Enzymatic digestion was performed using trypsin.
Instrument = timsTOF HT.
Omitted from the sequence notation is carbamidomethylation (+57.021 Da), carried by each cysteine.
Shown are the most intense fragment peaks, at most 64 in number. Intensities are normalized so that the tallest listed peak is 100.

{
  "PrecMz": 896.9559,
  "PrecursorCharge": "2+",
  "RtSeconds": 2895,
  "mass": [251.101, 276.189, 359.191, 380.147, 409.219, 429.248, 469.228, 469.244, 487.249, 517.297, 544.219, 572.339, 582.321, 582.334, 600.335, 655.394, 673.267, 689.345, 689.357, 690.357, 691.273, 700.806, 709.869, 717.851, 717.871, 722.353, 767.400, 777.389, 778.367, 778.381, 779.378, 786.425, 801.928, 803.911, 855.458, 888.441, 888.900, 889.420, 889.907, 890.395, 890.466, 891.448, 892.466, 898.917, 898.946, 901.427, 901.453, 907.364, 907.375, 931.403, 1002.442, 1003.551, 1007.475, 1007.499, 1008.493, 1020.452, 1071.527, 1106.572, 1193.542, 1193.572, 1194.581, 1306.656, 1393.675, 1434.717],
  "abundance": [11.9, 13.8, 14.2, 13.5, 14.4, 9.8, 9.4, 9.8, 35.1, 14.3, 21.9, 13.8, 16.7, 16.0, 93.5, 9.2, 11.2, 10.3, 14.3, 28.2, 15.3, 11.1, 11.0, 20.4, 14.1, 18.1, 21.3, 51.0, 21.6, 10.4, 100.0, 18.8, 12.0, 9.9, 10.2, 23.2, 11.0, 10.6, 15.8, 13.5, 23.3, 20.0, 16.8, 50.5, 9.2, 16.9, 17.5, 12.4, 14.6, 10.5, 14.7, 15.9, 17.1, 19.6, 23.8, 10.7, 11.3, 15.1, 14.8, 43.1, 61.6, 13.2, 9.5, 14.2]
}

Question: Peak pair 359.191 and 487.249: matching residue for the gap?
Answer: A residue mass of 128.059, that of glutamine (Q), matches the observed gap of 128.058.

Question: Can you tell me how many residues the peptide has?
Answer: Its length is 16 residues.

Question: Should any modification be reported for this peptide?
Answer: The answer is no.

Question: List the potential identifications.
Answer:
* TASVQIWDLGGQQAYR - 99%

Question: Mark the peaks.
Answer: 409.22 y3 +AYR, 722.35 y6 +GQQ, 779.38 y7 +G, 892.47 y8 +L, 1007.50 y9 +D, 1193.57 y10 +W, 1306.66 y11 +I, 1434.72 y12 +Q, 717.85 y12^2, 767.40 y13^2 +V, 359.19 b4, 487.25 b5 +Q, 600.34 b6 +I, 786.43 b7 +W, 901.45 b8 +D, 1071.53 b10 +LG, 469.24 b5-18, 582.32 b6-18, 572.34 a6, 888.44 parent-17^2, 1194.58 y10+i

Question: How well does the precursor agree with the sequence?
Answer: Error +3.8 ppm vs. calculated m/z 896.9525.

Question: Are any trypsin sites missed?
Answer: Missed sites: 0.

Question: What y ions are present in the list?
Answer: y3, y6, y7, y8, y9, y10, y11, y12 and y13.

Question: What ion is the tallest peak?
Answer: The peak at m/z 779.378 is assigned to y7, which represents the last 7 residues (GGQQAYR), charge 1+.